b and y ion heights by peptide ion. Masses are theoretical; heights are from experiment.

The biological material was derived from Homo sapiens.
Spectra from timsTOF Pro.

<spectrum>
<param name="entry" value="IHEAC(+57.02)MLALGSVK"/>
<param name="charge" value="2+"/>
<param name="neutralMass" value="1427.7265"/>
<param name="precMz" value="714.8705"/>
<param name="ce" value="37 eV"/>
<x>246.181 251.150 333.213 380.193 390.235 451.230 503.319 574.356 611.261 687.440 742.301 818.480 855.385 926.422 978.511 1049.548 1096.528 1178.591 1183.560 1282.628</x>
<y>2825 9849 4426 10000 6338 5498 4504 5571 6562 6641 3511 4885 3816 2825 3511 5801 3130 2900 992 1832</y>
<label>"y(2)" "b(2)" "y(3)" "b(3)" "y(4)" "b(4)" "y(5)" "y(6)" "b(5)" "y(7)" "b(6)" "y(8)" "b(7)" "b(8)" "y(9)" "y(10)" "b(10)" "y(11)" "b(11)" "b(12)"</label>
</spectrum>

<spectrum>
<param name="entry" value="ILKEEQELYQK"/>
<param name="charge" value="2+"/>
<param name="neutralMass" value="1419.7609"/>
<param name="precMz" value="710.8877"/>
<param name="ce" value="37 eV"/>
<x>227.175 275.171 355.270 438.235 484.313 551.319 613.356 680.361 741.414 808.420 870.457 937.463 983.541 1066.505 1146.604 1194.600</x>
<y>8115 1594 7969 7969 8115 7534 7100 6377 9419 10000 9277 4492 5073 6230 7246 9277</y>
<label>"b(2)" "y(2)" "b(3)" "y(3)" "b(4)" "y(4)" "b(5)" "y(5)" "b(6)" "y(6)" "b(7)" "y(7)" "b(8)" "y(8)" "b(9)" "y(9)"</label>
</spectrum>

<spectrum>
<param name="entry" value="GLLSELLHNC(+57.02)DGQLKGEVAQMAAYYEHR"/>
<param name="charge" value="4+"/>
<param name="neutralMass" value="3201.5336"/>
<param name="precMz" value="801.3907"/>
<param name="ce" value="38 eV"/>
<x>284.197 302.646 312.178 371.229 384.177 419.696 441.220 455.214 500.271 520.735 584.764 604.284 613.356 626.803 655.314 719.343 726.440 734.338 767.347 775.885 826.896 838.384 863.499 883.438 909.421 932.965 975.978 977.541 982.499 1018.018 1033.492 1040.462 1082.047 1113.507 1137.572 1168.520 1170.528 1183.086 1218.604 1239.557 1252.599 1295.600 1437.679</x>
<y>1929 1929 3909 3350 3147 10000 2842 1168 2335 1573 1827 4214 1066 3250 3096 1573 1675 1168 7515 2284 3401 7104 1117 1827 4722 3857 2335 2793 2234 2842 2183 1675 4060 609 1472 2030 3503 1929 2842 2081 2690 508 2183</y>
<label>"b(3)" "y(4)^2" "y(2)" "b(4)" "y(5)^2" "y(6)^2" "y(3)" "y(7)^2" "b(5)" "y(8)^2" "y(9)^2" "y(4)" "b(6)" "b(11)^2" "b(12)^2" "b(13)^2" "b(7)" "y(12)^2" "y(5)" "b(14)^2" "y(14)^2" "y(6)" "b(8)" "y(15)^2" "y(7)" "b(17)^2" "y(17)^2" "b(9)" "b(18)^2" "b(19)^2" "y(18)^2" "y(8)" "b(20)^2" "y(19)^2" "b(10)" "y(9)" "y(20)^2" "b(22)^2" "b(23)^2" "y(10)" "b(11)" "y(22)^2" "b(13)"</label>
</spectrum>